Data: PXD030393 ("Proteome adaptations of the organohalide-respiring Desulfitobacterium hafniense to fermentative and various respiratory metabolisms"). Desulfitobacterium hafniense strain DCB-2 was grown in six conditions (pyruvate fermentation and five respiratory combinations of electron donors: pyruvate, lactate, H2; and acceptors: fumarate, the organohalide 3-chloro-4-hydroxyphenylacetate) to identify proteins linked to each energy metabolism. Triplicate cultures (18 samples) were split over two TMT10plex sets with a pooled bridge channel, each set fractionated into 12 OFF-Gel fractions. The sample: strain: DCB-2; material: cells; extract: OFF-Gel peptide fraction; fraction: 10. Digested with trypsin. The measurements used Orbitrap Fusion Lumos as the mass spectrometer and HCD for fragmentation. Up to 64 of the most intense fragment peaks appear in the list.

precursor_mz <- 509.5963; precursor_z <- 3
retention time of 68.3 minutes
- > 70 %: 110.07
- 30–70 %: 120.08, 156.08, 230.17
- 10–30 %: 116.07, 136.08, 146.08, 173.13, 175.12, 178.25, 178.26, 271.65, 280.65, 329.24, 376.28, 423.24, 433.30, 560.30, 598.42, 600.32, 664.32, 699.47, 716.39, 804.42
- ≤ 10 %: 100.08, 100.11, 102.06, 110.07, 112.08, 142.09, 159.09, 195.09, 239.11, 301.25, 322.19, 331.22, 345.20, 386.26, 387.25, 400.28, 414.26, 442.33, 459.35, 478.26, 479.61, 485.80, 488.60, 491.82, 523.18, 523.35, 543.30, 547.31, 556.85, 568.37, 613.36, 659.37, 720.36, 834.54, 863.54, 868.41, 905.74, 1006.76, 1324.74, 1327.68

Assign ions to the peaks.
  175.12 y1 +R
  322.19 y2 +F
  423.24 y3 +T
  560.30 y4 +H
  280.65 y4++
  659.37 y5 +V
  716.39 y6 +G
  331.22 b1 +(+229.16)-T
  478.26 b2 +M(+15.99)
  664.32 b4 +EG
  868.41 b6 +FG
  271.65 y4-H2O++
  414.26 b2-CH4SO
  543.30 b3-CH4SO
  600.32 b4-CH4SO
  804.42 b6-CH4SO
  102.06 imm E
  110.07 imm H
  120.08 imm F
  230.17 cleaved tag

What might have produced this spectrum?
(+229.16)-TM(+15.99)EGFGVHTFR (secure, 99%)

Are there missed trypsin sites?
No missed sites.

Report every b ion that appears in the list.
b1, b2, b4 and b6.